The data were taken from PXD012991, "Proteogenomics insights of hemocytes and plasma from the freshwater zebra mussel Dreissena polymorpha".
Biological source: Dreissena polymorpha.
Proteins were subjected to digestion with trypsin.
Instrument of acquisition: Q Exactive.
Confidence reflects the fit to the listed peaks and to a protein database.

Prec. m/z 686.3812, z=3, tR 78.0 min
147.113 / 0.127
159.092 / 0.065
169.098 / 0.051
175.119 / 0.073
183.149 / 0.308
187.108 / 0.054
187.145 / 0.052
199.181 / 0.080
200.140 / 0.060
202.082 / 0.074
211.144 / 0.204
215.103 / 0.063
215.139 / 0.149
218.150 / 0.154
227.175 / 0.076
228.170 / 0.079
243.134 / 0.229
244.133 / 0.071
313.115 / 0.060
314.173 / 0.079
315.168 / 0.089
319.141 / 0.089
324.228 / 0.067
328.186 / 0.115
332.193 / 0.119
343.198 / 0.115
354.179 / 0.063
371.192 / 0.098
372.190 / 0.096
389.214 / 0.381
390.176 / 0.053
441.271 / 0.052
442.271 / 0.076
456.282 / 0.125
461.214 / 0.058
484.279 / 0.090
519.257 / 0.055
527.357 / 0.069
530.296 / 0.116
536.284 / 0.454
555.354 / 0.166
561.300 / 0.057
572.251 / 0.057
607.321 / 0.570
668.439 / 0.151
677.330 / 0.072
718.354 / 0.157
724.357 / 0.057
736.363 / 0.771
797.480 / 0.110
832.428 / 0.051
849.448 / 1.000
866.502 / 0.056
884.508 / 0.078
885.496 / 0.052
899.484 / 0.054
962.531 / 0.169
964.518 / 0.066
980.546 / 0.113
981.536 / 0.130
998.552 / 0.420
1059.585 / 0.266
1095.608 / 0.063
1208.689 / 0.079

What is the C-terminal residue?
Lysine (K)

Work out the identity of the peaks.
  147.113 y1
  187.108 int. DV-CO
  199.181 int. IL-CO
  200.140 y2-H2O
  202.082 int. SN
  211.144 b2-NH3
  215.103 int. DV
  215.139 int. LE-CO
  218.150 y2
  227.175 int. IL
  228.170 b2
  243.134 int. LE
  314.173 int. LEA
  315.168 y3-NH3
  319.141 int. FGN
  324.228 int. PLL
  328.186 int. DVI
  332.193 y3
  343.198 b3
  372.190 y4-NH3
  389.214 y4
  390.176 int. AFGN
  441.271 int. DVIL
  442.271 b4
  456.282 int. KDVI
  519.257 y5-NH3
  527.357 a5
  530.296 y10^2
  536.284 y5
  555.354 b5
  607.321 y6
  668.439 b6
  718.354 y7-H2O
  736.363 y7
  797.480 b7
  832.428 y8-NH3
  849.448 y8
  866.502 b8-H2O
  884.508 b8
  962.531 y9
  980.546 b9-H2O
  998.552 b9
  1059.585 y10
  1095.608 b10
  1208.689 b11

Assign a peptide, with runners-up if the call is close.
VKDVILESNPLLEAFGNAK
Posterior probability: 99%
Close rivals: none close

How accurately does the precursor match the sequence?
theoretical_mz=686.3808; error=+0.6 ppm.

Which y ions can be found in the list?
y1, y2, y3, y4, y5, y6, y7, y8, y9 and y10.